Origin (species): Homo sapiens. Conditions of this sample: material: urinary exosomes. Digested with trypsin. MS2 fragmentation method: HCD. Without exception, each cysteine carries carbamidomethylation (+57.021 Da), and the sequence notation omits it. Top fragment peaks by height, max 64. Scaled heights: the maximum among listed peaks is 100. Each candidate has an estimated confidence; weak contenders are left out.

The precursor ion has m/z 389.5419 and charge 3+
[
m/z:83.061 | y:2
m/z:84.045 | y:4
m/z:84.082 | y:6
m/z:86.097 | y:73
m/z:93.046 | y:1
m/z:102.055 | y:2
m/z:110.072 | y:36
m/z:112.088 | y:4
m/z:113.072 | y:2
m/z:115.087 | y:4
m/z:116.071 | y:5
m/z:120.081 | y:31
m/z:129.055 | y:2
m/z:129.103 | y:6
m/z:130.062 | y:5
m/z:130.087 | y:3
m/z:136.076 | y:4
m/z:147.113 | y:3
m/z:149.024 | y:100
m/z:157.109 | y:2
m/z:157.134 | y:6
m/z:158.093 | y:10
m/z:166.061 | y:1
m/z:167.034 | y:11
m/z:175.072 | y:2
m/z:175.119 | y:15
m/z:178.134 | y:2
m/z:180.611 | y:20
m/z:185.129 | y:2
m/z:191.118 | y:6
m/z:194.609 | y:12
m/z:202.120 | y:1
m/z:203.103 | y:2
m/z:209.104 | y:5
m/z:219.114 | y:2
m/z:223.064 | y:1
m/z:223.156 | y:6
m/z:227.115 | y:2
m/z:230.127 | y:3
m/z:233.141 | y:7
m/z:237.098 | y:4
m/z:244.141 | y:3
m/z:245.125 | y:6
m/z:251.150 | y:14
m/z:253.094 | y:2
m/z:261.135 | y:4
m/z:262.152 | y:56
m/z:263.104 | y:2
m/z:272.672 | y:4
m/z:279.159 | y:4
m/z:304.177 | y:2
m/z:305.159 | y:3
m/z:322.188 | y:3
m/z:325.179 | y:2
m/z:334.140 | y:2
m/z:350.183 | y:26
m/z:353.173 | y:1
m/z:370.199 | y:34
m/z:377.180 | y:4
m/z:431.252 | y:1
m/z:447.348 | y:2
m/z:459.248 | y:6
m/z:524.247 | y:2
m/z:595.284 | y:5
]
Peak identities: 175.12 [y1 +R], 262.15 [y2 +S], 377.18 [y3 +D], 524.25 [y4 +F], 595.28 [y5 +A], 251.15 [b2 +HL], 194.61 [b3^2 +H], 459.25 [b4 +A], 230.13 [b4^2], 322.19 [b6^2 +LA], 157.11 [y1-H2O], 158.09 [y1-NH3], 244.14 [y2-H2O], 245.13 [y2-NH3], 233.14 [b2-H2O], 370.20 [b3-H2O], 223.16 [a2], 431.25 [a4], 157.13 [internal-AL-CO], 185.13 [internal-AL], 191.12 [internal-AF-CO], 209.10 [internal-HA], 219.11 [internal-AF], 263.10 [internal-FD], 334.14 [internal-AFD], 86.10 [L/I immonium], 110.07 [H immonium], 112.09 [R-NH3 immonium], 120.08 [F immonium]
Peptide matches: {"HLHALAFDSR": 0.99}
Elemental formula: C52H79N17O14; Calculated mass: 1165.5992 Da; Error: +4.0 ppm; Explained intensity: 60%; Measured neutral mass: 1165.604 Da; Order not shown by the fragments: H1-L2